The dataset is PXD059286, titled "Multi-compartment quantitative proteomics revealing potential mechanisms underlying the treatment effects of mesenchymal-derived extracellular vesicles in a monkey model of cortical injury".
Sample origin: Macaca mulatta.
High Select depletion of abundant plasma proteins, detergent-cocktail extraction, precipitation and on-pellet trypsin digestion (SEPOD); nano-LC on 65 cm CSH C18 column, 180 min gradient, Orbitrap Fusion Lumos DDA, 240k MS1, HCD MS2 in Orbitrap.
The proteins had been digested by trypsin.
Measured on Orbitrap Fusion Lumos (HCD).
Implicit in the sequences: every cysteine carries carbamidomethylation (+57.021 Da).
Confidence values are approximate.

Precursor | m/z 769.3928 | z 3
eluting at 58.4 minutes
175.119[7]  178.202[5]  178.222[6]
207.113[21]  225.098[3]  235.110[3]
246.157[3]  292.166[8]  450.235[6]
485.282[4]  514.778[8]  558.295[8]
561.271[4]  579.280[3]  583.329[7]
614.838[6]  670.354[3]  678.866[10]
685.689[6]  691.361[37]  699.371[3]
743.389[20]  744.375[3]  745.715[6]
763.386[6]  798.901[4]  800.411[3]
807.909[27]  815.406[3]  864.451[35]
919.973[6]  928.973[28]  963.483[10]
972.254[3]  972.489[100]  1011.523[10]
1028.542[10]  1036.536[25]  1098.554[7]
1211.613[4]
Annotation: y1 175.119; y2 246.157; y9 1028.542; y9++ 514.778; y10++ 558.295; y11++ 614.838; y12++ 678.866; y13++ 743.389; y14++ 807.909; y15++ 864.451; y16++ 928.973; y17++ 972.489; y18++ 1036.536; y18+++ 691.361; y19+++ 745.715; b2 235.110; b4 450.235; b5 579.280; y7-NH3 815.406; y9-NH3 1011.523; y10-NH3 1098.554; y12-NH3++ 670.354; y14-H2O++ 798.901; y16-H2O++ 919.973; y17-H2O++ 963.483; b5-H2O 561.271; a2 207.113; prec-H2O+++ 763.386; int YK 292.166
Likeliest peptide: AYKSELEEQLSPVAEETRAR
ID confidence: 99%
PTMs: none; Molecular formula: C98H160N28O36; Precursor error: +0.7 ppm; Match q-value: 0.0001; Protein match: Apolipoprotein E (APOE, Q28502); Protein's organism: Macaca mulatta; Neutral mass: 2305.157 Da